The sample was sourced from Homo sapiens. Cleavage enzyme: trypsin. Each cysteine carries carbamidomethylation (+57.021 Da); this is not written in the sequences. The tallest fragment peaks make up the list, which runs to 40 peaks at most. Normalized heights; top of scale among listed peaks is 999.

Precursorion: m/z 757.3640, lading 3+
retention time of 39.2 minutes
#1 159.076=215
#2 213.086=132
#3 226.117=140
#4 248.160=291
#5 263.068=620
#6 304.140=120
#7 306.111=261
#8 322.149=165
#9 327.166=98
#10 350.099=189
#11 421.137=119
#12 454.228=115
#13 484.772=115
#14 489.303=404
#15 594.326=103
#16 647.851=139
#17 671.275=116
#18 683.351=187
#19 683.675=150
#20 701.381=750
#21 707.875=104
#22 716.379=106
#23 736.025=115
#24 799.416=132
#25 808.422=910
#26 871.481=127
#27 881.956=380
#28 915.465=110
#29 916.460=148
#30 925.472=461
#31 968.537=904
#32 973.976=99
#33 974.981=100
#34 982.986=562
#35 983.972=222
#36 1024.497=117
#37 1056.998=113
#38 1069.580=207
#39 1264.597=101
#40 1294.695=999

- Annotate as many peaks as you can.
  248.160 → y2 +TK
489.303 → y4 +LQ
701.381 → y6 +PD
871.481 → y8 +GL
968.537 → y9 +P
484.772 → y9(2+)
1069.580 → y10 +T
1294.695 → y12 +PQ
647.851 → y12(2+)
716.379 → y13(2+) +H
808.422 → y15(2+) +PS
881.956 → y16(2+) +F
925.472 → y17(2+) +S
982.986 → y18(2+) +D
159.076 → b2 +SA
306.111 → b3 +M[+15.9949]
421.137 → b4 +D
799.416 → y15-H2O(2+)
916.460 → y17-H2O(2+)
973.976 → y18-H2O(2+)
736.025 → prec-CH4SO(3+)
213.086 → int. PD
226.117 → int. PQ
263.068 → int. M[+15.9949]D
304.140 → int. PSH-H2O
322.149 → int. PSH
327.166 → int. PQT
350.099 → int. M[+15.9949]DS
454.228 → int. PDLQ
594.326 → int. PQTPGL

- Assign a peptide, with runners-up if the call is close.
  1. SAM[+15.9949]DSFPSHPQTPGLPDLQTK (confidence 0.99)